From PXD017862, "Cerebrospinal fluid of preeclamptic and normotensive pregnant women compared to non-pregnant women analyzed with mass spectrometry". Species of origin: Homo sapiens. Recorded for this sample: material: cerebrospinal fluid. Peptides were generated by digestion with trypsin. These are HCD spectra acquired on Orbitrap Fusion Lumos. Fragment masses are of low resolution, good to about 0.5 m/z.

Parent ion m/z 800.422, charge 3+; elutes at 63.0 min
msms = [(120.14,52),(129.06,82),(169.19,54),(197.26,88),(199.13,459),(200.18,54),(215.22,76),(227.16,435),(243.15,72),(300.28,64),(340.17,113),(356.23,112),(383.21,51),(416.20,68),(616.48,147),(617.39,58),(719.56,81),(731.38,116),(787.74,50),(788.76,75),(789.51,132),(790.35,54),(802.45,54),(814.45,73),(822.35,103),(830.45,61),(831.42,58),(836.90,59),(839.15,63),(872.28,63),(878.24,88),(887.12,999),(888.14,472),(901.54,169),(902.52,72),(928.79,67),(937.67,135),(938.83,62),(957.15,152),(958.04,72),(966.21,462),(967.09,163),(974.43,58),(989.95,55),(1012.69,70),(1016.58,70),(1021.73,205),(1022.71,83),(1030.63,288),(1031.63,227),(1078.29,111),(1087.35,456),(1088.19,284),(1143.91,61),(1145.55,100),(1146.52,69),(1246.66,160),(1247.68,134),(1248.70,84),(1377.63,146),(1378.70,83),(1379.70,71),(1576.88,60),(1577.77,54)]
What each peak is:
129.06 → y1-H2O
199.13 → a2
227.16 → b2
243.15 → y2-NH3
340.17 → b3
616.48 → y5
617.39 → y5 13C
731.38 → y6
789.51 → y14^2
822.35 → b8
830.45 → y7
839.15 → y15^2
887.12 → y16^2
901.54 → y8
902.52 → y8 13C
966.21 → y18^2
1016.58 → y9
1021.73 → y19-H2O^2
1030.63 → y19^2
1078.29 → y20-H2O^2
1087.35 → y20^2
1143.91 → y21^2
1145.55 → y10
1146.52 → y10 13C
1246.66 → y11
1247.68 → y11 13C
1377.63 → y12
1378.70 → y12 13C
Shortlist:
1. ILLQGTPVAQ(deam)MTEDAVDAERLK (likely, 80%)
2. ILLQ(deam)GTPVAQMTEDAVDAERLK (unlikely, 10%)
Protein match: Complement C3 (C3, P01024)
Position in protein: 980-1001